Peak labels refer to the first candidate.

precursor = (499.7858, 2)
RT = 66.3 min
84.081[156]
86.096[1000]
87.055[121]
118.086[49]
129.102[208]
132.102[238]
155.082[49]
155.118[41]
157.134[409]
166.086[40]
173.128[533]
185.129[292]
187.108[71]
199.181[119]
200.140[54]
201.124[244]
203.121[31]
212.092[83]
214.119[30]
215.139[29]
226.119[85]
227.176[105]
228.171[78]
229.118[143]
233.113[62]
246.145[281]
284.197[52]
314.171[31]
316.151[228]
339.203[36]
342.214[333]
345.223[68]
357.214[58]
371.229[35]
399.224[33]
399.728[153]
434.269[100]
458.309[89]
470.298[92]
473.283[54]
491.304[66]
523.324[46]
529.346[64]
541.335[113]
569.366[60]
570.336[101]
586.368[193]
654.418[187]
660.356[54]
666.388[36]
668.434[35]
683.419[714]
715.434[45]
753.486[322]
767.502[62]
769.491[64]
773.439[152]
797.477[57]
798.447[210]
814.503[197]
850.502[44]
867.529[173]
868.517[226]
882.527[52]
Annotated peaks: {"132.10": "y1 +L", "345.22": "y3 +GR", "458.31": "y4 +L", "529.35": "y5 +A", "586.37": "y6 +G", "683.42": "y7 +P", "342.21": "y7^2", "798.45": "y8 +D", "399.73": "y8^2", "201.12": "b2 +SL", "316.15": "b3 +D", "666.39": "y7-17", "173.13": "a2", "155.08": "internal PG", "157.13": "internal AL-28", "185.13": "internal AL", "226.12": "internal PGA", "229.12": "internal LD", "339.20": "internal PGAL", "86.10": "imm(L/I)"}
ID: SLDPGALGRL, confident, 99%
Modified residues: none
Chemical formula: C43H75N13O14
Precursor error: +1.4 ppm
Bonds covered: 7 of 9
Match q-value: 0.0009
From protein: Neutral amino acid transporter B(0) (SLC1A5, Q15758)
Protein's organism: Homo sapiens
Order not shown by the fragments: S1-L2, G8-R9

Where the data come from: Taxon: Homo sapiens. Sample details: run type: fraction series; strain: SK-N-MC expressing HLA-A*02:01; material: cells; health: Ewing sarcoma; treatment: interferon gamma; dose: 100 IU/mL; time: 24 h; extract: HLA class I peptides (bb7.2 immunoprecipitation); fraction: 2. Take into account that no protease digestion was applied to these peptides. Fragmentation by HCD; spectra measured on Orbitrap Fusion.